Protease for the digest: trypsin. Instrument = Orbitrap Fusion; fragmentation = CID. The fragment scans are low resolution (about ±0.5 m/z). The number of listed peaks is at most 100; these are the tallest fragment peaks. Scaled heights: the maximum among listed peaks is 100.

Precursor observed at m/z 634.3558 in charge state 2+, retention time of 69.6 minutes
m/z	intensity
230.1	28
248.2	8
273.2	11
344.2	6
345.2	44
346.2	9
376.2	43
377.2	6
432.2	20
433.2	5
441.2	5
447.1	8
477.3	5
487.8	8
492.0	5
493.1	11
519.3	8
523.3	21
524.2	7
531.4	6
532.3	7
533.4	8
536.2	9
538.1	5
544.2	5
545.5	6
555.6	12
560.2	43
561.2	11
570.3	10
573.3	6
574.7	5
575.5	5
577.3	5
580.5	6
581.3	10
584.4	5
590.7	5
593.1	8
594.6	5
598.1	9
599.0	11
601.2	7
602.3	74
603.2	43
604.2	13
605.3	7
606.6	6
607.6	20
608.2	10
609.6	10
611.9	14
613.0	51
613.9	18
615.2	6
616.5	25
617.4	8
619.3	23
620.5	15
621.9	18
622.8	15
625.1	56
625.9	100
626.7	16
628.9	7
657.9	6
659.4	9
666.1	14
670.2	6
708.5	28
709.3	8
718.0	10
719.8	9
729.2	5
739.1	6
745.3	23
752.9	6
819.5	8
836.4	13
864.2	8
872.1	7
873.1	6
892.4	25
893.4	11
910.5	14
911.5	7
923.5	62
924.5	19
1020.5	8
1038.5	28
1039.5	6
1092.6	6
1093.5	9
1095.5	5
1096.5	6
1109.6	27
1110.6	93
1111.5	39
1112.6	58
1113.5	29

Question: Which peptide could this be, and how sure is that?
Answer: (+229.16)-DSQANFK(+229.16)
Confidence: 90%

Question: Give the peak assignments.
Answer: 376.2 y1+, 523.3 y2+, 708.5 y4+, 836.4 y5+, 923.5 y6+, 345.2 b1+, 432.2 b2+, 560.2 b3+, 745.3 b5+, 892.4 b6+, 619.3 y3-H2O+, 819.5 y5-NH3+, 532.3 a3+, 625.1 precursor-H2O++, 377.2 y1+ isotope, 433.2 b2+ isotope, 524.2 y2+ isotope, 561.2 b3+ isotope, 893.4 b6+ isotope, 924.5 y6+ isotope